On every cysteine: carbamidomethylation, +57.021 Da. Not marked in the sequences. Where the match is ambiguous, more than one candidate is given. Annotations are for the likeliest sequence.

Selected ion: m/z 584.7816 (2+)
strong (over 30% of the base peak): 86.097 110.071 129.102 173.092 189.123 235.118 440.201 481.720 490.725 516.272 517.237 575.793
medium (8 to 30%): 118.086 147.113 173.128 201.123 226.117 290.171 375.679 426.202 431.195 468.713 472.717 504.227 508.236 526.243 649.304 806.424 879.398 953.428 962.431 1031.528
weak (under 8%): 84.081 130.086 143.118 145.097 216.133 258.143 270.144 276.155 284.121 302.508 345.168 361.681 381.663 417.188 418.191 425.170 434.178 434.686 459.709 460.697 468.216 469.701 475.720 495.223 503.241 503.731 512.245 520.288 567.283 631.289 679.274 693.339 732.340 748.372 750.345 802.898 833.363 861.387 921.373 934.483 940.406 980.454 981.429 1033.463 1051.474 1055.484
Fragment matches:
ion	m/z
y1 +V	118.086
y2 +A	189.123
y3 +T	290.171
y10	1055.484
b2 +LS	201.123
b5 +SHS	512.245
b6 +H	649.304
b7 +T	750.345
b7++	375.679
b8 +E	879.398
b8++	440.201
b9 +T	980.454
b9++	490.725
b10 +A	1051.474
b10++	526.243
y9-H2O++	475.720
b3-H2O	270.144
b6-H2O	631.289
b7-H2O	732.340
b8-H2O	861.387
b8-H2O++	431.195
b9-H2O	962.431
b9-H2O++	481.720
b10-H2O	1033.463
b10-H2O++	517.237
a2	173.128
int TA-CO	145.097
int TA	173.092
immonium L/I	86.097
immonium H	110.071
Interpretation: LSSHSHTETAV (prob. 99%)
Modified residues: none
Molecular formula: C48H77N15O19
Calculated monoisotopic mass: 1167.5520 Da
Precursor error: -2.9 ppm
Share of listed intensity explained: 57%
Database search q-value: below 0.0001
Precursor neutral mass: 1167.549 Da
Order not shown by the fragments: S3-S5

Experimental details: Source species: Nasonia vitripennis. Proteolysis: trypsin. The peptides were measured on Q Exactive HF.